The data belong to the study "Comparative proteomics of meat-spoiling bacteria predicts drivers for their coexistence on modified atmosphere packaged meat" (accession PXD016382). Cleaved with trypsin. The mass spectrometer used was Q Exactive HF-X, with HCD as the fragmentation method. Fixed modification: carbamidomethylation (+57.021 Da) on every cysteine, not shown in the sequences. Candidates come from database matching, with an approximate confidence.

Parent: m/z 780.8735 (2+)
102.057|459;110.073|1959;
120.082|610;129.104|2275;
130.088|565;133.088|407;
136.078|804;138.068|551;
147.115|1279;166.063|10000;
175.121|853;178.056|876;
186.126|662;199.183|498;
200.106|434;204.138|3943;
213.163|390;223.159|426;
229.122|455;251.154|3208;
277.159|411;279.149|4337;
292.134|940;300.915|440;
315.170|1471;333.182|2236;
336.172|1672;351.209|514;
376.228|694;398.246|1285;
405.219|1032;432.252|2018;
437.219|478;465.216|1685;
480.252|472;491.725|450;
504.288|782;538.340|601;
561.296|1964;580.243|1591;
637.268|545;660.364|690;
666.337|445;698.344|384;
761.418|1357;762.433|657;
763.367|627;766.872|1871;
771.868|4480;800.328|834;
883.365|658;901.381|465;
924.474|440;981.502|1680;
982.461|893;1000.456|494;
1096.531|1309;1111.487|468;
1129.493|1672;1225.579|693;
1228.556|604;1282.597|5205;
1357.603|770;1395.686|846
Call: (+27.99)-HIGEDGYTVEVEGK
Chance of being right: 80%
Also possible: none
Neutral mass: 1559.732 Da
Interpreted peaks: 102.057 immonium E, 110.073 immonium H, 129.104 y1-H2O, 130.088 y1-NH3, 136.078 immonium Y, 138.068 a1, 147.115 y1, 166.063 b1, 186.126 y2-H2O, 204.138 y2, 229.122 internal VE, 251.154 a2, 279.149 b2, 315.170 y3-H2O, 333.182 y3, 336.172 b3, 432.252 y4, 437.219 a4, 465.216 b4, 491.725 b9-H2O^2, 561.296 y5, 580.243 b5, 637.268 b6, 660.364 y6, 698.344 y13^2, 761.418 y7, 771.868 p-H2O^2, 800.328 b7, 883.365 b8-H2O, 901.381 b8, 924.474 y8, 981.502 y9, 1000.456 b9, 1096.531 y10, 1111.487 b10-H2O, 1129.493 b10, 1225.579 y11, 1228.556 b11, 1282.597 y12, 1357.603 b12, 1395.686 y13